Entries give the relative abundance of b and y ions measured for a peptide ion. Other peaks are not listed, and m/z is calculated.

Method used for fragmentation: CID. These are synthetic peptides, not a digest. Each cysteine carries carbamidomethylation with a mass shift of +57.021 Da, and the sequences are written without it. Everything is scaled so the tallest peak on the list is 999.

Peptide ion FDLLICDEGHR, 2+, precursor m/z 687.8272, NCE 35
263.103 70 b2
312.178 30 y2
369.199 100 y3
376.187 390 b3
387.153 20 y6^2
443.695 110 y7^2
489.271 300 b4
498.242 240 y4
500.237 160 y8^2
556.779 959 y9^2
600.771 30 b10^2
602.355 230 b5
613.269 220 y5
614.293 130 y10^2
762.385 50 b6
773.299 999 y6
877.412 60 b7
886.384 939 y7
999.468 210 y8
1006.455 30 b8
1063.476 10 b9
1112.552 20 y9
1200.535 90 b10
1227.579 20 y10

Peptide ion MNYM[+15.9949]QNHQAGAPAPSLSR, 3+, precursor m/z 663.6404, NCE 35
246.091 40 b2
280.164 40 y5^2
364.208 330 y7^2
375.235 10 y3
399.727 10 y8^2
409.154 30 b3
462.267 30 y4
468.179 20 b7^2
527.786 20 y11^2
532.208 60 b8^2
556.189 40 b4
559.320 410 y5
567.726 90 b9^2
596.237 130 b10^2
630.357 70 y6
631.756 659 b11^2
653.337 50 y13^2
680.282 20 b12^2
684.248 20 b5
715.801 90 b13^2
717.366 60 y14^2
727.410 999 y7
790.884 150 y15^2
798.291 60 b6
807.843 10 b15^2
855.468 160 y9
864.385 40 b16^2
872.415 430 y16^2
926.505 60 y10
929.437 130 y17^2
935.350 120 b7
1191.467 10 b10
1262.504 150 b11

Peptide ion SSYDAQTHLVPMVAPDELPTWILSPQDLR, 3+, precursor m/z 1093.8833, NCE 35
403.230 10 y3
628.341 390 y5
663.364 180 y11^2
665.808 30 b12^2
715.373 809 y6
719.906 20 y12^2
750.861 100 b14^2
828.457 430 y7
890.364 480 b8
921.422 70 b17^2
925.986 370 y16^2
941.541 300 y8
975.520 50 y17^2
977.964 549 b18^2
1003.448 120 b9
1026.491 30 b19^2
1041.040 20 y18^2
1077.015 50 b20^2
1102.516 460 b10
1127.621 130 y9
1139.101 30 y20^2
1170.054 270 b21^2
1226.596 430 b22^2
1228.668 40 y10
1283.138 799 b23^2
1325.721 959 y11
1326.654 999 b24^2
1330.610 60 b12
1378.726 10 y24^2
1414.244 50 y25^2
1429.678 300 b13
1438.805 70 y12
1496.724 50 b27^2
1500.715 320 b14
1553.289 20 y27^2
1567.848 30 y13
1712.795 30 b16
1779.928 160 y15
1841.837 20 b17
1850.965 80 y16
1954.922 100 b18

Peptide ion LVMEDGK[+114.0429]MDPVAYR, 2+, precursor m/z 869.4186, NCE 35
338.182 90 y2
344.200 10 b3
409.219 150 y3
473.243 20 b4
508.288 20 y4
547.277 10 y8^2
575.787 30 y9^2
588.270 110 b5
605.341 999 y5
633.301 40 y10^2
645.291 10 b6
697.822 70 y11^2
720.367 290 y6
763.342 519 y12^2
812.877 230 y13^2
851.408 500 y7
887.429 130 b7
1018.470 160 b8
1093.546 60 y8
1133.497 430 b9
1150.567 310 y9
1265.594 160 y10
1329.618 120 b11
1394.637 50 y11
1400.655 80 b12
1525.677 40 y12
1563.718 100 b13

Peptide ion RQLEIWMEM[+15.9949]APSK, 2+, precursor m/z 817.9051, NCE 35
331.198 874 y3
402.235 250 y4
527.294 375 b4
549.270 250 y5
640.378 500 b5
678.313 125 y6
744.852 125 b12^2
809.353 874 y7
826.457 375 b6
957.497 375 b7
995.432 250 y8
1086.540 749 b8
1108.517 250 y9
1233.575 250 b9
1304.613 999 b10

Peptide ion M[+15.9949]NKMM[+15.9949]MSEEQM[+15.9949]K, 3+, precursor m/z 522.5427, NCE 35
261.114 154 b4^2
262.086 77 b2
294.148 154 y2
334.632 384 b5^2
384.166 384 y6^2
390.181 154 b3
400.152 307 b6^2
422.207 230 y3
443.668 615 b7^2
449.686 230 y7^2
508.189 461 b8^2
551.249 692 y4
572.711 154 b9^2
588.724 384 y9^2
636.740 230 b10^2
652.771 845 y10^2
668.256 461 b5
680.292 999 y5
709.793 461 y11^2
710.258 384 b11^2
767.324 692 y6
799.297 154 b6
898.365 230 y7

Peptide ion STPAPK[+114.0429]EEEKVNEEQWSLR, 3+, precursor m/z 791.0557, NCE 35
288.203 222 y2
561.314 55 y4
696.367 55 b6
709.357 55 y11^2
773.878 999 y12^2
777.376 55 b13^2
818.416 55 y6
1007.995 721 y15^2
1042.482 166 b17^2
1043.514 111 y16^2
1061.501 55 y8
1083.495 55 b9
1092.040 500 y17^2

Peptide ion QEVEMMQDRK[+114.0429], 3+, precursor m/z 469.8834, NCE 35
209.132 90 y2^2
258.108 70 b2
261.156 190 y1
266.646 110 y3^2
330.675 300 y4^2
357.177 30 b3
396.195 999 y5^2
417.257 120 y2
461.715 889 y6^2
486.219 70 b4
526.237 779 y7^2
532.284 599 y3
574.247 80 b9^2
575.771 599 y8^2
617.260 310 b5
640.292 40 y9^2
660.342 739 y4
748.300 70 b6
791.383 80 y5
922.423 10 y6